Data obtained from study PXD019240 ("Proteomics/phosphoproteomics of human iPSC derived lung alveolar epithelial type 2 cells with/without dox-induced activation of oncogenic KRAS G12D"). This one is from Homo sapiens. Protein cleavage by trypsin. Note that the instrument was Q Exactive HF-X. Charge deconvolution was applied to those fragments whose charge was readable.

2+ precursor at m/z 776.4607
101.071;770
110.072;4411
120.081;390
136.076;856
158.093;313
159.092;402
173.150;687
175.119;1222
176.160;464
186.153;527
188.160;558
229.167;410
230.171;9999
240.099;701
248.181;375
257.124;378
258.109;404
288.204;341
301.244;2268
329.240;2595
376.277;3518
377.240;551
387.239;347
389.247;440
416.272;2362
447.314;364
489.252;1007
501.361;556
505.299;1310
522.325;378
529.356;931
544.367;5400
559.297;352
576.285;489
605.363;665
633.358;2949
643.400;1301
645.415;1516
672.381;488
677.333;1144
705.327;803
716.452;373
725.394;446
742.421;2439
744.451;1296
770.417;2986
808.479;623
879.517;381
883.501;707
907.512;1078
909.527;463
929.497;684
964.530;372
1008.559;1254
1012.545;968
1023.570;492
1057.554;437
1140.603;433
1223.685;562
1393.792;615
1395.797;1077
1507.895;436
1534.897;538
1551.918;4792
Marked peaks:
376.277,y1
447.314,y2
544.367,y3
645.415,y4
808.479,y5
909.527,y6
1023.570,y7
1223.685,y9
329.240,b1
416.272,b2
529.356,b3
643.400,b4
744.451,b5
907.512,b6
1008.559,b7
301.244,a1
501.361,a3
716.452,a5
879.517,a6
1551.918,precursor
136.076,Imm-Y
230.171,intact tag
Candidates:
#1 (tmt)-VSLNTYTPAK(tmt) [99%]
Modifications: a TMT 6/10/11-plex tag on the N-terminus and a TMT 6/10/11-plex tag on K10; Monoisotopic mass: 1550.9074 Da; Error: -0.3 ppm; Matched intensity: 55%; Backbone bonds with an ion: 9 of 9; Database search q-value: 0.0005; Observed mass: 1550.907 Da; Residues the ladder does not order: none